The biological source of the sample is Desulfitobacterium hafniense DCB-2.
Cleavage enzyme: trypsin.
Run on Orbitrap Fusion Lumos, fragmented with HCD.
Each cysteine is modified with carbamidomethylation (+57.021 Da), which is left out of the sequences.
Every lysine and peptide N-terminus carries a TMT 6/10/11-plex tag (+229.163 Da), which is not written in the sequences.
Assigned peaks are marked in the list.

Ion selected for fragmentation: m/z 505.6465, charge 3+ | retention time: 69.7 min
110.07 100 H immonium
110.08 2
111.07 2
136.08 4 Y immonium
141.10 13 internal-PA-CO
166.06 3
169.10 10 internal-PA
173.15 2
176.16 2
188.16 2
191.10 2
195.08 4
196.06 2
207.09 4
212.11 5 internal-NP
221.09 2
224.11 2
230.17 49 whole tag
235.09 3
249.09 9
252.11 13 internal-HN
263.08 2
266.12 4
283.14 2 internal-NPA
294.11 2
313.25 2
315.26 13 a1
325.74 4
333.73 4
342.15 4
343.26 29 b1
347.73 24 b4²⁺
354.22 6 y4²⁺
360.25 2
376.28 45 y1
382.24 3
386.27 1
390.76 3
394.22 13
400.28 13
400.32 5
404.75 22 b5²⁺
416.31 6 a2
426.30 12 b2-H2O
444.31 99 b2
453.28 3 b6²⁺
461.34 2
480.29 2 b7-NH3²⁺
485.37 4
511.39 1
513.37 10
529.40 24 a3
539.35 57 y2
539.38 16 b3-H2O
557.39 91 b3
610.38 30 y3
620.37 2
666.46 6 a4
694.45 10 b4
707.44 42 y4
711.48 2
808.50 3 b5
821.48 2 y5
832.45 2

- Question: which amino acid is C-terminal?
  Lysine, symbol K.

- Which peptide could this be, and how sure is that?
  ITIHNPAYK, confident, 99%

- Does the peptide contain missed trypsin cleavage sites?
  There are none.